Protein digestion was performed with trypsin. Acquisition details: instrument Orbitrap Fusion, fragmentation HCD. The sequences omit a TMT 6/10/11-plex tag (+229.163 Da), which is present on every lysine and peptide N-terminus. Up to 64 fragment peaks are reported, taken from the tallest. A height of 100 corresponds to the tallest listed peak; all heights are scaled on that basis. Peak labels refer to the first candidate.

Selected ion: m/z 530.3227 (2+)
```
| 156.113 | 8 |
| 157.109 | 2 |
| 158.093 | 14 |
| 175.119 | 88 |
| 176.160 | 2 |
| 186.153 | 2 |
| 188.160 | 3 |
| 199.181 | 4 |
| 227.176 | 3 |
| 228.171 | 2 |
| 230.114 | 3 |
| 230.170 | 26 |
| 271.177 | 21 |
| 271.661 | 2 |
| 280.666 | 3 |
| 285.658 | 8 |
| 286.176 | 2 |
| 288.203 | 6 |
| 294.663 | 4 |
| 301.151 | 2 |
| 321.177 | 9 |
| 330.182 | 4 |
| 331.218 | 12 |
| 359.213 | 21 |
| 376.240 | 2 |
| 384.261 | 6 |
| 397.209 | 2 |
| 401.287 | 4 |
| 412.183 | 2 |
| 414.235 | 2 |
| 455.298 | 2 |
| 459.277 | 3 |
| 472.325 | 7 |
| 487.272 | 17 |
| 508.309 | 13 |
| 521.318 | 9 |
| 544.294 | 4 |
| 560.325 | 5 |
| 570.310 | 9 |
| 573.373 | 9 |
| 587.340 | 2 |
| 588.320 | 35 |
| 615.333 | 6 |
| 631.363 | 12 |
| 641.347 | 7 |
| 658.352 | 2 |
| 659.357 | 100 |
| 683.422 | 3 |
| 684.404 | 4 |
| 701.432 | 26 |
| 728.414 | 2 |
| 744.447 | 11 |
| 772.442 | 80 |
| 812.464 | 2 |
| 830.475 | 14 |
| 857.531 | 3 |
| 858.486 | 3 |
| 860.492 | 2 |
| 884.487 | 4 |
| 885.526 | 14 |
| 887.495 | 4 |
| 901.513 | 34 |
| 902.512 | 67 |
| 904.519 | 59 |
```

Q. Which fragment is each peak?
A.
b4+: 659.36
y1+: 175.12
b5+: 772.44
b3+: 588.32
y6+: 701.43
tag ion: 230.17
y2-NH3+: 271.18
b1+: 359.21
b2+: 487.27
y1-NH3+: 158.09
b6+: 885.53
a1+: 331.22
a4+: 631.36
a5+: 744.45
y5+: 573.37
precursor-H2O++: 521.32
b3-H2O+: 570.31
b4-H2O+: 641.35
y4+: 472.33
y3-NH3+: 384.26
y2+: 288.20
a3+: 560.33
int. LL-CO: 199.18
y6-NH3+: 684.40
y3+: 401.29
a2+: 459.28
int. LL: 227.18
a6+: 857.53
y6-H2O+: 683.42
int. QT: 230.11
int. TAL: 286.18
int. QTAL: 414.24
int. QTA: 301.15
y1-H2O+: 157.11
y4-NH3+: 455.30

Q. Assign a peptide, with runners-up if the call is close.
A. EQTALLR - high

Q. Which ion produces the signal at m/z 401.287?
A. Ion: y3+. m/z: 401.287. Corresponds to the last 3 residues (LLR), charge 1+.

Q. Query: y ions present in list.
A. y1, y2, y3, y4, y5 and y6.

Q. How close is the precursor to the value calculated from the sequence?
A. m/z (calc) = 530.3216; error = +2.0 ppm.

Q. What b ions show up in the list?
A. b1, b2, b3, b4, b5 and b6.